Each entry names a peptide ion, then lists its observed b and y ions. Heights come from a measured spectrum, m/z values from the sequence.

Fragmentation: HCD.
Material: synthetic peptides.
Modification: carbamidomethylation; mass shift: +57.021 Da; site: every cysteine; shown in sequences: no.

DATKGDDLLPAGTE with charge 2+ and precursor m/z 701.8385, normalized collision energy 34
148.060 <2700> "y1"
187.071 <300> "b2"
249.108 <1700> "y2"
288.119 <3100> "b3"
306.130 <1000> "y3"
377.167 <500> "y4"
473.235 <400> "b5"
474.219 <9999> "y5"
587.304 <500> "y6"
588.262 <900> "b6"
703.289 <1100> "b7"
816.373 <1500> "b8"
929.457 <1999> "b9"
1097.547 <300> "b11"
1154.569 <100> "b12"

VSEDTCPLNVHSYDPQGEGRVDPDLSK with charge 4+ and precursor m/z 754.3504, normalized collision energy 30
147.113 <1100> "y1"
187.108 <3200> "b2"
234.145 <1600> "y2"
347.229 <1899> "y3"
431.177 <700> "b4"
559.309 <7001> "y5"
633.966 <400> "y17+++"
699.355 <9999> "y13++"
705.003 <400> "y19+++"
742.698 <400> "y20+++"
756.868 <900> "y14++"
775.049 <8197> "y21+++"
828.392 <3000> "y22+++"
838.400 <1100> "y15++"
862.075 <1999> "y23+++"
881.916 <2500> "y16++"
900.417 <4499> "y24+++"
943.431 <2800> "y25+++"
950.445 <3701> "y17++"
972.442 <3798> "y26+++"
999.979 <900> "y18++"
1057.001 <800> "y19++"
1162.069 <3100> "y21++"
1242.085 <200> "y22++"
1397.702 <1100> "y13"

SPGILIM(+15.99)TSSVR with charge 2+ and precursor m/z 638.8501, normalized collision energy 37
175.119 <2323> "y1"
185.092 <3029> "b2"
242.114 <9999> "b3"
274.187 <404> "y2"
355.198 <1817> "b4"
361.219 <606> "y3"
448.251 <1212> "y4"
468.282 <808> "b5"
549.299 <2121> "y5"
581.366 <101> "b6"
595.334 <303> "y11++"
696.334 <2424> "y6"
728.401 <303> "b7"
809.419 <2524> "y7"
922.503 <2827> "y8"
1035.587 <303> "y9"
1092.608 <909> "y10"

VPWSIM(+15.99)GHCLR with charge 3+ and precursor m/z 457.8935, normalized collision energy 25
197.128 <1539> "b2"
395.178 <769> "y6++"
448.234 <1154> "y3"
451.720 <1154> "y7++"
495.236 <5384> "y8++"
588.276 <9999> "y9++"
636.802 <6924> "y10++"
642.314 <1154> "y5"
789.349 <769> "y6"
989.466 <769> "y8"

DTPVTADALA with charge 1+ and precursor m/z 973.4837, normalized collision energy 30
217.082 <1100> "b2"
314.135 <2900> "b3"
413.203 <7001> "b4"
514.251 <3899> "b5"
585.288 <3000> "b6"
700.315 <2400> "b7"
757.409 <3300> "y8"
771.352 <9999> "b8"
884.436 <1700> "b9"

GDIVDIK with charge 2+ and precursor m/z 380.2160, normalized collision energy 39
147.113 <9101> "y1"
173.056 <1500> "b2"
260.197 <9999> "y2"
286.140 <200> "b3"
375.224 <2700> "y3"
474.292 <2800> "y4"
587.376 <500> "y5"

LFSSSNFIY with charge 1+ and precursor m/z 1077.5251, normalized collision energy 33
182.081 <375> "y1"
261.160 <9999> "b2"
295.165 <1500> "y2"
348.192 <4375> "b3"
435.224 <1000> "b4"
522.256 <875> "b5"
636.299 <5000> "b6"
783.367 <6000> "b7"
896.451 <250> "b8"

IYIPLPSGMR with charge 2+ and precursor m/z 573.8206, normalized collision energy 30
175.119 <300> "y1"
274.136 <300> "y5++"
277.155 <5297> "b2"
379.205 <700> "y7++"
390.239 <200> "b3"
435.747 <500> "y8++"
547.266 <1800> "y5"
660.350 <400> "y6"
757.403 <9999> "y7"
870.487 <900> "y8"
1033.550 <200> "y9"